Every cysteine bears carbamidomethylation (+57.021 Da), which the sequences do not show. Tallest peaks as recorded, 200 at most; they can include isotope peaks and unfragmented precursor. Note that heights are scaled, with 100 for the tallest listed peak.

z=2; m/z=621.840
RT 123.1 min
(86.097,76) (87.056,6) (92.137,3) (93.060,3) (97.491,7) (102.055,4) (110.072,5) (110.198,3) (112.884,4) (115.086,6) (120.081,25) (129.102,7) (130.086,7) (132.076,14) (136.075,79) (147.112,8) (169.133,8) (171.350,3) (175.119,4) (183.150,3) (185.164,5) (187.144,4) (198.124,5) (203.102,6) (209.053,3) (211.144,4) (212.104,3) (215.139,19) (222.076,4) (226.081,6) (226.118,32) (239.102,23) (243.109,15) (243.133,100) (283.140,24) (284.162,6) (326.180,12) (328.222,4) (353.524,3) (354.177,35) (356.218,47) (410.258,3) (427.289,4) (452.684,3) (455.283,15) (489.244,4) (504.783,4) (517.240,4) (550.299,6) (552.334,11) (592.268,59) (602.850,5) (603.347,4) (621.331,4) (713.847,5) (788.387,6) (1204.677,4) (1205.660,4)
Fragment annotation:
  86.097 Imm-L/I
  102.055 Imm-E
  136.075 Imm-Y
  198.124 int(PQ-CO)
  215.139 a2
  226.118 int(PQ)
  239.102 y2
  243.133 b2
  283.140 int(PQG)
  328.222 a3
  354.177 int(PQGA)
  356.218 b3
  427.289 a4
  455.283 b4
  517.240 int(PQGAY)
  550.299 int(PVPQGA)
  552.334 b5
  592.268 y6
  788.387 y8
Sequence: LELVPVPQGAYG (99%)
PTMs: none
Molecular formula: C58H91N13O17
Intensity explained: 71%
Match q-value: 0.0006
Protein: Scinderin (Scin, Q60604)
Position in protein: 27-38
Observed mass: 1241.665 Da
Specificity: one end was not made by the enzyme

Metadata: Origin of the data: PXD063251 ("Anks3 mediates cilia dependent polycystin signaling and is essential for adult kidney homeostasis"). The sample analysed here came from Mus musculus. Conditions of this sample: strain: Pkd1 flox/flox; Pax8rtTA; TetOCre; material: primary kidney cell culture; extract: anti-Anks3 immunoprecipitate, 75 kDa gel band. For digestion, trypsin was used. Acquired on Q Exactive Plus.